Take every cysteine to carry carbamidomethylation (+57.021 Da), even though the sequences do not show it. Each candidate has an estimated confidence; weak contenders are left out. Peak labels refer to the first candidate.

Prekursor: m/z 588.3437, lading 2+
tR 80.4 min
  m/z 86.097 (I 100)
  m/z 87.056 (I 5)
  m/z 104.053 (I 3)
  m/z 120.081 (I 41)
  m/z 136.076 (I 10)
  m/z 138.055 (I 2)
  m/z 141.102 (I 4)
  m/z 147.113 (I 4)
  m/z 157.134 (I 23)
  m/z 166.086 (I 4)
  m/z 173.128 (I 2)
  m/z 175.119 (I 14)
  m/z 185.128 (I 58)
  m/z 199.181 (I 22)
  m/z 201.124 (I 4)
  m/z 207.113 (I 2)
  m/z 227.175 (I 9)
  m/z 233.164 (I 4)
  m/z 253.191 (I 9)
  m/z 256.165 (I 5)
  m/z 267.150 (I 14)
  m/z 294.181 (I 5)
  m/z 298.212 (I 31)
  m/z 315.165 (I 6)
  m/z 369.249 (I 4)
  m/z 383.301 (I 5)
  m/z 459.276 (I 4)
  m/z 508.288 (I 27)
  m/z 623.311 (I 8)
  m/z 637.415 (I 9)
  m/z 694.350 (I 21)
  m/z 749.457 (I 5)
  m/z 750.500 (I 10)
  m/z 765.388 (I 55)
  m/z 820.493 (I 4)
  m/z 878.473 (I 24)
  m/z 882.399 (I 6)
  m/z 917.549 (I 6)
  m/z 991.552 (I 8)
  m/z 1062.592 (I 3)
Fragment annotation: immonium L/I at 86.10, immonium Y at 136.08, a2 at 157.13, y1 at 175.12, b2 at 185.13, int LI-CO at 199.18, int LI at 227.18, int IAA at 256.17, b3 at 298.21, int ALIA at 369.25, y4 at 508.29, y5 at 623.31, y6 at 694.35, y7 at 765.39, y8 at 878.47, y9 at 991.55, y10 at 1062.59
Candidate: LALIAADYAVR (confidence 0.99)
Formula: C54H90N14O15; Calculated mass: 1174.6710 Da; Mass error: +1.6 ppm; Share of listed intensity explained: 73%; Cleavages seen: 8 of 10; Protein's organism: Homo sapiens; Measured neutral mass: 1174.673 Da; Order not shown by the fragments: Y8-V10

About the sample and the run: The biological source of the sample is Homo sapiens. Recorded for this sample: material: cultured cells; fraction: HILIC fraction 5. Proteins were cut into peptides with trypsin. Frag. method: HCD.